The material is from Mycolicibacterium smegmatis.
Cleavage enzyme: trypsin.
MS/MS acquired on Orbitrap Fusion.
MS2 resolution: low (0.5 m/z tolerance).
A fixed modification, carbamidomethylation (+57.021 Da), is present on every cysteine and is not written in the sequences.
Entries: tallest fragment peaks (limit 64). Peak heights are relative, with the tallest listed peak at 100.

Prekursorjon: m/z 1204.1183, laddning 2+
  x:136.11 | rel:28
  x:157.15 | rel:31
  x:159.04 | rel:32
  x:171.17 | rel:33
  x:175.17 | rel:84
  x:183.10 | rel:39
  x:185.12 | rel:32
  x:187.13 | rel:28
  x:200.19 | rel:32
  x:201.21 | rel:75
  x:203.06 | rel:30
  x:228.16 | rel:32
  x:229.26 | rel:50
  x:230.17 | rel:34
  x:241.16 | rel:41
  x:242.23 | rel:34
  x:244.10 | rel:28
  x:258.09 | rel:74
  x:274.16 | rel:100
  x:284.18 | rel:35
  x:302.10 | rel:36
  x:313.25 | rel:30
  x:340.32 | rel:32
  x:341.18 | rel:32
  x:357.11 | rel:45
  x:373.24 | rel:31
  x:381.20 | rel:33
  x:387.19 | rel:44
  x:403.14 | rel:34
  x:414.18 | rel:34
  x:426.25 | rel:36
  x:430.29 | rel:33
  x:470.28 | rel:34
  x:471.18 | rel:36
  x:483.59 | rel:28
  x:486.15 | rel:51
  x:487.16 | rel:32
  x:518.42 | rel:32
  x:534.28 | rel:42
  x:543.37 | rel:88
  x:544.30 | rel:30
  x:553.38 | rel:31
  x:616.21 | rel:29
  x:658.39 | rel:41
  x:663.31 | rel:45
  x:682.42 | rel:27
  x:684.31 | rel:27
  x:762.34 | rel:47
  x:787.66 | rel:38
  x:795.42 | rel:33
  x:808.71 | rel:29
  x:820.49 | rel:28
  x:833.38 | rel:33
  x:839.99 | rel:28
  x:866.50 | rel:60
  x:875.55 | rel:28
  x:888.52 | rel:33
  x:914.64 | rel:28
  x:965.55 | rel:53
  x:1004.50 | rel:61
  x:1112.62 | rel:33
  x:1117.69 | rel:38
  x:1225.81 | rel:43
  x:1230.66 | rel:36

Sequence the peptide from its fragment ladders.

Precursor neutral mass is 2406.222 Da (m/z 1204.1183, charge state 2+).

y-ion ladder, read starting at the C-terminus, from H2O plus a proton (19.018):
y1 175.17: +156.15 = R
y2 274.16: +98.99 = V
y3 373.24: +99.08 = V
y4 430.29: +57.05 = G
y5 543.37: +113.08 = L/I
y6 658.39: +115.02 = D
y7 795.42: +137.03 = H
y8 866.50: +71.08 = A
y9 965.55: +99.05 = V
y10 1112.62: +147.07 = F
y11 1225.81: +113.19 = L/I
Going from the last y ion to the whole peptide (MH+): 1181.42 = a stretch of undetermined residues

b series, read from the N-terminus, starting from a proton (1.007):
b2 229.26: +228.25 = a gap (could be D + L/I, or E + V, or M + P, or N + N, in either order)
b3 357.11: +127.85 = K/Q
b4 486.15: +129.04 = E
b6 762.34: +276.19 = a gap (could be E + F, or E + M(+15.99), or L/I + Y, in either order)

Given the precursor mass, the b ion at 762.34 and the y ion at 1225.81 break bonds that are 420.09 apart: a stretch of undetermined residues

Together the steps give [228.25](K/Q)E[276.19][420.09]LFVAHDLGVVR, with each open stretch written as its mass. Read L as L or I.

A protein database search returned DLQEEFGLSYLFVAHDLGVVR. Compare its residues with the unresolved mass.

228.25 = DL (calculated 228.111)
276.19 = EF (calculated 276.111)
420.09 = GLSY (calculated 420.201)
Calculated mass 2406.222 Da; observed 2406.222 Da.

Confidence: 0.99
Identified fragments: 136.11 Y immonium, 157.15 y1-18, 175.17 y1, 201.21 a2, 229.26 b2, 274.16 y2, 357.11 b3, 373.24 y3, 430.29 y4, 486.15 b4, 543.37 y5, 544.30 y5 M+1, 658.39 y6, 762.34 b6, 795.42 y7, 866.50 y8, 875.55 b15^2+, 965.55 y9, 1112.62 y10, 1225.81 y11